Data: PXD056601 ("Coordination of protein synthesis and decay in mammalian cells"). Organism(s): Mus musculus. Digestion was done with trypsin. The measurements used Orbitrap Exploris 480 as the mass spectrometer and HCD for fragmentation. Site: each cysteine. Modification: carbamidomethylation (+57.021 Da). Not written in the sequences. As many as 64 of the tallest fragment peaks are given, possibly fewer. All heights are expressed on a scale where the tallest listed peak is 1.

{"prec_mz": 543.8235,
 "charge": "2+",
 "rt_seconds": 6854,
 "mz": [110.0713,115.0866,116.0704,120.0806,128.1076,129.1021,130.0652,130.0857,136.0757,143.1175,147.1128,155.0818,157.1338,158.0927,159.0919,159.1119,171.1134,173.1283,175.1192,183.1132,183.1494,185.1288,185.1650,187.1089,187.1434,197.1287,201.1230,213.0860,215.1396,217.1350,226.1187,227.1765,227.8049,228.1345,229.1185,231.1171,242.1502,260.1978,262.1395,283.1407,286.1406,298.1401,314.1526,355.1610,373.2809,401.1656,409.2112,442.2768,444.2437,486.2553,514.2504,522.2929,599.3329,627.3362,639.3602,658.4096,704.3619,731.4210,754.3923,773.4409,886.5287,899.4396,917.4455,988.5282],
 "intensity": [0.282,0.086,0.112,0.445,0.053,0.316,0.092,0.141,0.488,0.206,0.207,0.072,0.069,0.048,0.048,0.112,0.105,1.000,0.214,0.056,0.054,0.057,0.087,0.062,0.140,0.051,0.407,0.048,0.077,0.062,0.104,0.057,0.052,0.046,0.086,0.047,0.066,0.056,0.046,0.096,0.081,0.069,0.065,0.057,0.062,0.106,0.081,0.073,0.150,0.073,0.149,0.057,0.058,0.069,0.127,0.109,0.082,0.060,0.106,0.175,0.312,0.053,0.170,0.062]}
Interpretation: TVIDGLDLLK
Confidence in the match: almost certain, 99%
Elemental formula: C49H87N11O16 | Calculated monoisotopic mass: 1085.6332 Da | Error: -0.7 ppm | Bonds covered: 8 of 9 | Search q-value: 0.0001 | Source protein: Nonsense-mediated mRNA decay factor SMG5 (Smg5, Q6ZPY2)
Marked peaks: 173.13 a2, 201.12 b2, 129.10 y1-H2O, 886.53 y8, 147.11 y1, 773.44 y7, 130.09 y1-NH3, 658.41 y6, 401.17 DGLD internal, 286.14 IDG internal, 486.26 b5, 373.28 y3, 599.33 b6, 260.20 y2, 183.11 b2-H2O